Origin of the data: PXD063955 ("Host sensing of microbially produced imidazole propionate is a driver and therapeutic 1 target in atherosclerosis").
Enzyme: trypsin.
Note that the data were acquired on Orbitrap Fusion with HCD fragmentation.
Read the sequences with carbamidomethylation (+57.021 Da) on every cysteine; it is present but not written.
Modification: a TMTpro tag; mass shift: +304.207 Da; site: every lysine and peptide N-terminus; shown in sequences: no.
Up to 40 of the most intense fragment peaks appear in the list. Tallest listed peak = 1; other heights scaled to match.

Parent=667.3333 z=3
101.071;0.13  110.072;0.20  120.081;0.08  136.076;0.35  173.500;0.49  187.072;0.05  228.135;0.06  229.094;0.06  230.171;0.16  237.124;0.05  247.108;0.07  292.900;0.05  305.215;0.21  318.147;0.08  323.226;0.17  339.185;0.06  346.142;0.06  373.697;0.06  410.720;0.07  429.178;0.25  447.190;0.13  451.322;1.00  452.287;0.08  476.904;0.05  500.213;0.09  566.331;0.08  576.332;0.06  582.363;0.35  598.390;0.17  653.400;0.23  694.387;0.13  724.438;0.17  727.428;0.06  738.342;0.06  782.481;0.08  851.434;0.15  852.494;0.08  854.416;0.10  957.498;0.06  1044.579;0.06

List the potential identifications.
FNQCGTCTEFK (prob. 0.99)

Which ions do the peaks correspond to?
451.32 -> y1+; 598.39 -> y2+; 727.43 -> y3+; 452.29 -> b1+; 566.33 -> b2+; 694.39 -> b3+; 854.42 -> b4+; 101.07 -> imm. Q; 120.08 -> imm. F; 305.22 -> tag ion

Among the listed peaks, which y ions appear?
y1, y2 and y3.